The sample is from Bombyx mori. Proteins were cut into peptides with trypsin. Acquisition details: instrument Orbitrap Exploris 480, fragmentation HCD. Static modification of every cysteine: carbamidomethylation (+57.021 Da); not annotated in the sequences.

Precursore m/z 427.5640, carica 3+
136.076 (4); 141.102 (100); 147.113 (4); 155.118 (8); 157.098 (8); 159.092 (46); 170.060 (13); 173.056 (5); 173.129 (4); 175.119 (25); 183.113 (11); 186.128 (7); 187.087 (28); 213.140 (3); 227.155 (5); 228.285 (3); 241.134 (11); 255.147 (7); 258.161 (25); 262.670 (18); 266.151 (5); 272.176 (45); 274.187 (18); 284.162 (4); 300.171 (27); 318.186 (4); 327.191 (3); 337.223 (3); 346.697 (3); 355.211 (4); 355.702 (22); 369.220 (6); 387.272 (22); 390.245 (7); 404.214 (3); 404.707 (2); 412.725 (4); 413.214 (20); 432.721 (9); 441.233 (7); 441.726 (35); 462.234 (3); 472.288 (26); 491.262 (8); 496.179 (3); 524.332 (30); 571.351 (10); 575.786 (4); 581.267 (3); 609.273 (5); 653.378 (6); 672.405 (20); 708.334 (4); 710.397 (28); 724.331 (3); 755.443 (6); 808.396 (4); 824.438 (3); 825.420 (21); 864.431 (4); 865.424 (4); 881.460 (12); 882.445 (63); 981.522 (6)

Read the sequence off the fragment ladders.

At charge 3+, a precursor m/z of 427.5640 gives a neutral mass of 1279.670 Da.

The y series is read from the C-terminus and starts from water plus a proton (19.018):
y1 175.119: +156.101 = R
y2 274.187: +99.068 = V
y3 387.272: +113.085 = L/I
y4 524.332: +137.060 = H
y5 653.378: +129.046 = E
y6 710.397: +57.019 = G
y7 825.420: +115.023 = perhaps D
y8 882.445: +57.025 = G
y9 981.522: +99.077 = V
From the last y ion to the whole peptide (MH+): 299.16 = a gap that could be L/I + W

Combined: <gap 299.16>VG<gap 115.023>GEHLVR. These steps give only the mass of each gap. Any L could be I.

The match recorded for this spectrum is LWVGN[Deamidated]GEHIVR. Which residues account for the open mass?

- LW: calculated 299.163, observed 299.16
- N[Deamidated]: calculated 115.027, observed 115.023
The peptide's calculated mass is 1279.667 Da.

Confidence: 0.99
Fragment ions: 157.10 internal VG, 159.09 immonium W, 173.06 internal GN[Deamidated], 175.12 y1, 262.67 y4^2+, 272.18 a2, 274.19 y2, 300.17 b2, 318.19 y5-18^2+, 327.19 y5^2+, 346.70 y6-18^2+, 355.70 y6^2+, 387.27 y3, 404.21 y7-18^2+, 413.21 y7^2+, 432.72 y8-18^2+, 441.73 y8^2+, 491.26 y9^2+, 524.33 y4, 575.79 y10-17^2+, 653.38 y5, 710.40 y6, 808.40 y7-17, 825.42 y7, 864.43 y8-18, 865.42 y8-17, 882.45 y8, 981.52 y9